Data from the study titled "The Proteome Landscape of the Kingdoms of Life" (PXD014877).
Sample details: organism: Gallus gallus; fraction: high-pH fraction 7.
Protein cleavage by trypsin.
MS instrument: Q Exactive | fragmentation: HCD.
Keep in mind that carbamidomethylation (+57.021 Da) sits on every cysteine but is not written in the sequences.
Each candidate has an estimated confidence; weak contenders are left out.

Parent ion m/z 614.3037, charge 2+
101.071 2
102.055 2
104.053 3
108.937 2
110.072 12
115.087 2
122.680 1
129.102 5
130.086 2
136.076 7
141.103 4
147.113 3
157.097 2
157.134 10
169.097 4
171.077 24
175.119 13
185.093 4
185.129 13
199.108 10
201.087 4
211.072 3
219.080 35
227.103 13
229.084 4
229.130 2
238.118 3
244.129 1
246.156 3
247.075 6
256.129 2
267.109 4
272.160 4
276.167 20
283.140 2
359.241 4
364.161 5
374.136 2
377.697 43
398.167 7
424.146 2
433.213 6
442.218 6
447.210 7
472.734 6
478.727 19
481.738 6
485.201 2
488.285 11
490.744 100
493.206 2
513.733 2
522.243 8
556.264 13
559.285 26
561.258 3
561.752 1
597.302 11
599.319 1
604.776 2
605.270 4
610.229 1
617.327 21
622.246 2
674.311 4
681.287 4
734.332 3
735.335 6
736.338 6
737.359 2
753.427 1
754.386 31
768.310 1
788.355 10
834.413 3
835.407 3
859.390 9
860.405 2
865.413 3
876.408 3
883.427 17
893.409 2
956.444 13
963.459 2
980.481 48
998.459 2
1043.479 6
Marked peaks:
y1+ +R	175.119
y2+ +T	276.167
y5+ +PAD	559.285
y6+ +D	674.311
y7+ +N	788.355
y8+ +A	859.390
y9+ +P	956.444
y9++	478.727
y10+ +S	1043.479
y10++	522.243
b2+ +AL	185.129
b3+ +S	272.160
y10-NH3++	513.733
a2+	157.134
SPA-H2O internal	238.118
SPA internal	256.129
PAN internal	283.140
PAND internal	398.167
Top hit: ALSPANDPADTR (0.99)
Molecular formula: C50H82N16O20
Mass error: +3.0 ppm
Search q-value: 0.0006
Species: Gallus gallus
Residues whose order the peaks leave open: A1-L2, P8-D10
Looks chimeric with: DMPEHEEIAR, 2+, precursor 613.78. Ions: y2+ 246.156, b2+ 247.075, y3+ 359.241, y4+ 488.285, b5+ 610.229, y5+ 617.327, y6+ 754.386, y7+ 883.427, y8+ 980.481